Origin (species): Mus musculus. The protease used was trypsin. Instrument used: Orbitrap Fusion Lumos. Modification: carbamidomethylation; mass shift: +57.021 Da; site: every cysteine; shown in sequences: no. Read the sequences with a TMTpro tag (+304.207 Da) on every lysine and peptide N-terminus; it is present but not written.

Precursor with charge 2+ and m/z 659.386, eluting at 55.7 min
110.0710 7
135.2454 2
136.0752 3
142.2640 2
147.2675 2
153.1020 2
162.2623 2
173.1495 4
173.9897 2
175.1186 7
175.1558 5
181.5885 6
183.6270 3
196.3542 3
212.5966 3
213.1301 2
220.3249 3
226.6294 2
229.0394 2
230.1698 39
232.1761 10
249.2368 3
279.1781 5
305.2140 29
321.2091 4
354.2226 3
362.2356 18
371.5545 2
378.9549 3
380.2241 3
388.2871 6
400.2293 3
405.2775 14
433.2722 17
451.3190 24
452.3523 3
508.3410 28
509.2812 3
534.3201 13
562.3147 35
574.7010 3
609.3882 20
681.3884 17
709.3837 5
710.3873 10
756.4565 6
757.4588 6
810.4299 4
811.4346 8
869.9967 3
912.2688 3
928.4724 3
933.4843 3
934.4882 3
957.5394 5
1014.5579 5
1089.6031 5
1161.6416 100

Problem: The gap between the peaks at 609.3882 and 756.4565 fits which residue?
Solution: The observed gap, 147.0683, agrees with the residue mass of phenylalanine (F), 147.0684.

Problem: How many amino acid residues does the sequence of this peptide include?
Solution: The peptide has 7 residues.

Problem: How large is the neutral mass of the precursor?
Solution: 1316.757 Da [(m/z − 1.00728) × 2].

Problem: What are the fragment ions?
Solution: y1+ 451.3190, y2+ 508.3410, y3+ 609.3882, y4+ 756.4565, b1+ 362.2356, b2+ 433.2722, b3+ 562.3147, b4+ 709.3837, b5+ 810.4299, a2+ 405.2775, a3+ 534.3201, a4+ 681.3884, tag ion 305.2140

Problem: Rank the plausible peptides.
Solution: GAEFTGK (99%)

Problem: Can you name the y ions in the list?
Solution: y1, y2, y3 and y4.

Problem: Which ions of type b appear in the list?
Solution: b1, b2, b3, b4 and b5.

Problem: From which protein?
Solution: Spartin (Spart, Q8R1X6), residues 445 to 451.

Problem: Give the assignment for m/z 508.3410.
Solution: The annotation at m/z 508.3410 is y2+, which stands for the last 2 residues (GK), charge 1+.